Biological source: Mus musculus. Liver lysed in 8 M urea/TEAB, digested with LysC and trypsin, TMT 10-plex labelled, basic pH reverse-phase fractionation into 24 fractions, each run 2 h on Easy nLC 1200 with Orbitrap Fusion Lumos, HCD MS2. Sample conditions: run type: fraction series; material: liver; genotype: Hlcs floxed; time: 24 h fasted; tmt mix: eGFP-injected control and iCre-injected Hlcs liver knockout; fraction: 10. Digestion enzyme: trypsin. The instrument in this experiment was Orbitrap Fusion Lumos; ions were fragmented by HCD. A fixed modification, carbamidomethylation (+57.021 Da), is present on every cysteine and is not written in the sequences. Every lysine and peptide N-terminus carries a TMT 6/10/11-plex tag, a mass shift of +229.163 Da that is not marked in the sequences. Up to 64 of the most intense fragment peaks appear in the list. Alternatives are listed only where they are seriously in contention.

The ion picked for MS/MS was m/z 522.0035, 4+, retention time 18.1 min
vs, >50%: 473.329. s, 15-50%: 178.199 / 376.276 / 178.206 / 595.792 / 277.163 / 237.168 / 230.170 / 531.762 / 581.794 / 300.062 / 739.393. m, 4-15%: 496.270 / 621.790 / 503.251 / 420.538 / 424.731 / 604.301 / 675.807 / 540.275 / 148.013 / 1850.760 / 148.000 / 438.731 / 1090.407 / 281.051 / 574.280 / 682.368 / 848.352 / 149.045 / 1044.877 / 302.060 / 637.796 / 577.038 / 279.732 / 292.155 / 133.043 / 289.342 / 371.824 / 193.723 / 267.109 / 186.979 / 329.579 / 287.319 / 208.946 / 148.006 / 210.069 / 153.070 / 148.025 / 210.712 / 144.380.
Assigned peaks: 133.043 = imm C(cam); 230.170 = whole tag; 237.168 = y2^2+; 267.109 = internal HE; 292.155 = b3^2+; 376.276 = y1; 438.731 = b6^2+; 473.329 = y2; 496.270 = b2; 503.251 = b7^2+; 531.762 = b8^2+; 595.792 = b9^2+; 675.807 = b10^2+; 682.368 = b4; 739.393 = b5
Best match: HESVGHEGQCM[+15.9949]DPK
Confidence: secure
Molecular formula: C80[13C]8H139N23[15N]2O29S2 | Monoisotopic mass: 2083.9821 Da | Mass error: +1.3 ppm | Explained intensity: 46% | Cleavages seen: 11 of 13 | Protein: Paired immunoglobulin-like type 2 receptor alpha (Pilra, Q2YFS3) | Taxon: Mus musculus